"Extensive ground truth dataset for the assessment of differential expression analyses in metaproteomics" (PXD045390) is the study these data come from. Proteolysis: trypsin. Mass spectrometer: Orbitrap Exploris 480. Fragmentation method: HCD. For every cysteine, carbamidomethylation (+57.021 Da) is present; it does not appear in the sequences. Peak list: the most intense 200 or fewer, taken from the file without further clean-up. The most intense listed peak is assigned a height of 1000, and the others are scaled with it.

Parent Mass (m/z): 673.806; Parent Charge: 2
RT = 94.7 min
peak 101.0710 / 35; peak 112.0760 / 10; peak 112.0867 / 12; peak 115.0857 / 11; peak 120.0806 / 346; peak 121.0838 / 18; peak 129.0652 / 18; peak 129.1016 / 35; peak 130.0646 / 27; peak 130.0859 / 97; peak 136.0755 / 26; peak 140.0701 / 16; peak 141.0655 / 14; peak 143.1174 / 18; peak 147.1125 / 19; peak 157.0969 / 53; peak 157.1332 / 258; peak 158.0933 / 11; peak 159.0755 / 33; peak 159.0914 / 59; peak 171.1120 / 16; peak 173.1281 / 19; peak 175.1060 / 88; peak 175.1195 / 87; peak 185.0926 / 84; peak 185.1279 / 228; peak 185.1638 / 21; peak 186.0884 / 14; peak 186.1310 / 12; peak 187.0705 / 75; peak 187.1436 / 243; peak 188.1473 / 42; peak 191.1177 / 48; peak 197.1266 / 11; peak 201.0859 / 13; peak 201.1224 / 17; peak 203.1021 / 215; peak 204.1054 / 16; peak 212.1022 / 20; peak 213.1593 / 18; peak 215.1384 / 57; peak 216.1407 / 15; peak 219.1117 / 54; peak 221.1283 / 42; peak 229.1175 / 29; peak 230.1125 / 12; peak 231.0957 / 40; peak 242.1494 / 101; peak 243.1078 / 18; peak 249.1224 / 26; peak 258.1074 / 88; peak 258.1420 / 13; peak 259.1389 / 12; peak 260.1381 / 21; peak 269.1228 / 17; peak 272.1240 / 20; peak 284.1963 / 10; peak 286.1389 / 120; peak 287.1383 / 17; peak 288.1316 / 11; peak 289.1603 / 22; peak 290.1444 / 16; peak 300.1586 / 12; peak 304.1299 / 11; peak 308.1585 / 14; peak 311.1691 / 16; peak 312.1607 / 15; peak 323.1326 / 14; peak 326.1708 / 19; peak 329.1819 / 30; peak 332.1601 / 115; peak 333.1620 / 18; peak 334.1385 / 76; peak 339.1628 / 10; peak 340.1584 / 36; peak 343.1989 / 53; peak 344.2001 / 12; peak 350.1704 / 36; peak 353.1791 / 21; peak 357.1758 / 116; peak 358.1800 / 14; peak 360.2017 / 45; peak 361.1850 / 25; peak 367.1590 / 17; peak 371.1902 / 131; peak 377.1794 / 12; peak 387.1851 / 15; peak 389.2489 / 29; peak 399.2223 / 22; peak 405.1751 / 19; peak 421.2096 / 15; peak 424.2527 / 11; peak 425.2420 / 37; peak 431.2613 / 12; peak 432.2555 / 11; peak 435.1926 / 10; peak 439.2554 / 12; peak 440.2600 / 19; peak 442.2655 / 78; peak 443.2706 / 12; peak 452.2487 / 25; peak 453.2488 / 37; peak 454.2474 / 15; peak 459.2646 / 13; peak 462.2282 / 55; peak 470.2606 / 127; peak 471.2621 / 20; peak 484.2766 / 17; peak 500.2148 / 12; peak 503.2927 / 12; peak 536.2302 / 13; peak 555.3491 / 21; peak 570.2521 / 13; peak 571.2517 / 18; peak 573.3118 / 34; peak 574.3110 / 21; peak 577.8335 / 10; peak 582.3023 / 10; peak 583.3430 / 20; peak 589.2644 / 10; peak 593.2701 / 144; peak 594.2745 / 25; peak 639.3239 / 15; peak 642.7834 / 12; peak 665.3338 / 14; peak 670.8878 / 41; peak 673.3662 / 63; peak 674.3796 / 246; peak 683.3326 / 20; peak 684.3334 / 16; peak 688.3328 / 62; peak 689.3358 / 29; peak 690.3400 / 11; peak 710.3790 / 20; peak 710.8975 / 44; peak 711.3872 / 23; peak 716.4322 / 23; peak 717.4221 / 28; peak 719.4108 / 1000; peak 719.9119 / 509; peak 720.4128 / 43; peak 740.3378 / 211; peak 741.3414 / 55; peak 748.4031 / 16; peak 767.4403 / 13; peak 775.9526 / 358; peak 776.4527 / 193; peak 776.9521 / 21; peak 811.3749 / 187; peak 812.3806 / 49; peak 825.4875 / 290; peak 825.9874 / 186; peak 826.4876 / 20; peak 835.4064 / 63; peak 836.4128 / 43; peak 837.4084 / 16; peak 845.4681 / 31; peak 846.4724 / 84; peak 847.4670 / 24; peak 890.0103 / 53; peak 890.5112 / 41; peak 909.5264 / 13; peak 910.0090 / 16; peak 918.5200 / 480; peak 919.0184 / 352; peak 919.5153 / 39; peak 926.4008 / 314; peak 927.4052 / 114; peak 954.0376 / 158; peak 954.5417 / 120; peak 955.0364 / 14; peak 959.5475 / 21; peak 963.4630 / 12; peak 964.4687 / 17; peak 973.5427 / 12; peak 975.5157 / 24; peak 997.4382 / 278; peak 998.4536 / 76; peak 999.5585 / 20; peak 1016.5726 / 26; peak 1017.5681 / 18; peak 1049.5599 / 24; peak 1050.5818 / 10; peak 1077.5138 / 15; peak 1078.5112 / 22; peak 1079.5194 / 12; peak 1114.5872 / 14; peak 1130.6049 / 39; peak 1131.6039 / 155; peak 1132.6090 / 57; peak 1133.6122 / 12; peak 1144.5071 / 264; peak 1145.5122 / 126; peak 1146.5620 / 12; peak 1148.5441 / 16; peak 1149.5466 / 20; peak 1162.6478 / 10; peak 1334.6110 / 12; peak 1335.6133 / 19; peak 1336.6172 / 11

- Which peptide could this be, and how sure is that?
    TTFADAFMTADR	0.99

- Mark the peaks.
  175.1195 is y1; 290.1444 is y2; 361.1850 is y3; 462.2282 is y4; 593.2701 is y5; 740.3378 is y6; 811.3749 is y7; 926.4008 is y8; 997.4382 is y9; 1144.5071 is y10; 203.1021 is b2; 350.1704 is b3; 421.2096 is b4; 536.2302 is b5; 158.0933 is y1-NH3; 185.0926 is b2-H2O; 332.1601 is b3-H2O; 589.2644 is b6-H2O; 175.1060 is a2; 258.1074 is int. ADA; 304.1299 is int. MTA; 334.1385 is int. FAD; 405.1751 is int. FADA; 112.0867 is immonium R-NH3; 120.0806 is immonium F; 121.0838 is immonium F 13C; 204.1054 is b2 13C; 333.1620 is b3-H2O 13C; 594.2745 is y5 13C; 741.3414 is y6 13C; 812.3806 is y7 13C; 927.4052 is y8 13C; 1145.5122 is y10 13C
Likely co-fragmented peptide: TEPNGAIWANQFDNVANR (3+), giving 231.0957 is b2; 289.1603 is y2; 459.2646 is y4; 570.2521 is b6; 573.3118 is y5; 683.3326 is b7; 688.3328 is y6; 835.4064 is y7; 963.4630 is y8; 1148.5441 is y10